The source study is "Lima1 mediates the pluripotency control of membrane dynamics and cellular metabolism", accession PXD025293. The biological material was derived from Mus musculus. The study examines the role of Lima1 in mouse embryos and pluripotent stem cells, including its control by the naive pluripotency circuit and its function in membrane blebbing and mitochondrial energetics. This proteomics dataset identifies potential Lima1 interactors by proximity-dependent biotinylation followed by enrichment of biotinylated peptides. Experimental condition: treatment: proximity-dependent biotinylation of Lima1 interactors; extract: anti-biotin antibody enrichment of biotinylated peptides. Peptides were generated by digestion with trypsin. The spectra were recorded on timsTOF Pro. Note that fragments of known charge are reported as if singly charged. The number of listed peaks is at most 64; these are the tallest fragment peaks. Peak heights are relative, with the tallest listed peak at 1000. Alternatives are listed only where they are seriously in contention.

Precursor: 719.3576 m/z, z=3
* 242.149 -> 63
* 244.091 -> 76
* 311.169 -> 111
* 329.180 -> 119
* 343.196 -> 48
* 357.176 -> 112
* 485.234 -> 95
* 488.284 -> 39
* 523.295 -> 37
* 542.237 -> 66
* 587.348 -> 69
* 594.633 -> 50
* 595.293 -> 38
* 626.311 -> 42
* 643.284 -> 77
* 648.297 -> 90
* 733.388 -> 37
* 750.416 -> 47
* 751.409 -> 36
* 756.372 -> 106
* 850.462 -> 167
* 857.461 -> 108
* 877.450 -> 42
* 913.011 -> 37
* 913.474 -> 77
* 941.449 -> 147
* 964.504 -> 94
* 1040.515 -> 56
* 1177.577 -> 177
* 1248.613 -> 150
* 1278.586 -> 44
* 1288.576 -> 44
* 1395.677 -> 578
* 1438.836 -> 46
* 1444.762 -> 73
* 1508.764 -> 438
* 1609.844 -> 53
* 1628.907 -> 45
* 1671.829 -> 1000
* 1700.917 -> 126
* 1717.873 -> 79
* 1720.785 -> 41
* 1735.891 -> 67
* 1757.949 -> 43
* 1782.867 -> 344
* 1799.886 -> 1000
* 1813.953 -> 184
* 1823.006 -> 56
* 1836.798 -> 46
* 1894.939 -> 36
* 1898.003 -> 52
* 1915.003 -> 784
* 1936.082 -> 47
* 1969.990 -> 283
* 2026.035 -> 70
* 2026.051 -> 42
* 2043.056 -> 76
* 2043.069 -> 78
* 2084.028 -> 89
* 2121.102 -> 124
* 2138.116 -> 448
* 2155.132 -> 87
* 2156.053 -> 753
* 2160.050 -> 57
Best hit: ADGLQYIFAHVGQLTGM[Oxidation]YR (99%)
PTMs: oxidation on M17; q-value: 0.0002; From protein: Pre-mRNA-processing-splicing factor 8 (Prpf8, Q99PV0); Measured neutral mass: 2155.051 Da; Termini: one end was not made by the enzyme; Order taken from the database: A1-D2, G12-Q13, G16-R19
Fragment assignments:
* 242.149 -> 63 <int(LQ)>
* 244.091 -> 76 <b3>
* 311.169 -> 111 <?>
* 329.180 -> 119 <a4>
* 343.196 -> 48 <int(QLT)>
* 357.176 -> 112 <b4>
* 485.234 -> 95 <b5>
* 488.284 -> 39 <?>
* 523.295 -> 37 <?>
* 542.237 -> 66 <y4>
* 587.348 -> 69 <?>
* 594.633 -> 50 <?>
* 595.293 -> 38 <?>
* 626.311 -> 42 <?>
* 643.284 -> 77 <y5>
* 648.297 -> 90 <b6>
* 733.388 -> 37 <?>
* 750.416 -> 47 <?>
* 751.409 -> 36 <?>
* 756.372 -> 106 <y6>
* 850.462 -> 167 <?>
* 857.461 -> 108 <?>
* 877.450 -> 42 <y8-CH4SO>
* 913.011 -> 37 <?>
* 913.474 -> 77 <?>
* 941.449 -> 147 <y8>
* 964.504 -> 94 <?>
* 1040.515 -> 56 <y9>
* 1177.577 -> 177 <y10>
* 1248.613 -> 150 <y11>
* 1278.586 -> 44 <?>
* 1288.576 -> 44 <?>
* 1395.677 -> 578 <y12>
* 1438.836 -> 46 <?>
* 1444.762 -> 73 <y13-CH4SO>
* 1508.764 -> 438 <y13>
* 1609.844 -> 53 <?>
* 1628.907 -> 45 <?>
* 1671.829 -> 1000 <?>
* 1700.917 -> 126 <?>
* 1717.873 -> 79 <?>
* 1720.785 -> 41 <?>
* 1735.891 -> 67 <y15-CH4SO>
* 1757.949 -> 43 <?>
* 1782.867 -> 344 <y15-NH3>
* 1799.886 -> 1000 <y15>
* 1813.953 -> 184 <?>
* 1823.006 -> 56 <?>
* 1836.798 -> 46 <?>
* 1894.939 -> 36 <?>
* 1898.003 -> 52 <?>
* 1915.003 -> 784 <?>
* 1936.082 -> 47 <?>
* 1969.990 -> 283 <y17>
* 2026.035 -> 70 <?>
* 2026.051 -> 42 <?>
* 2043.056 -> 76 <?>
* 2043.069 -> 78 <?>
* 2084.028 -> 89 <?>
* 2121.102 -> 124 <?>
* 2138.116 -> 448 <?>
* 2155.132 -> 87 <?>
* 2156.053 -> 753 <precursor>
* 2160.050 -> 57 <?>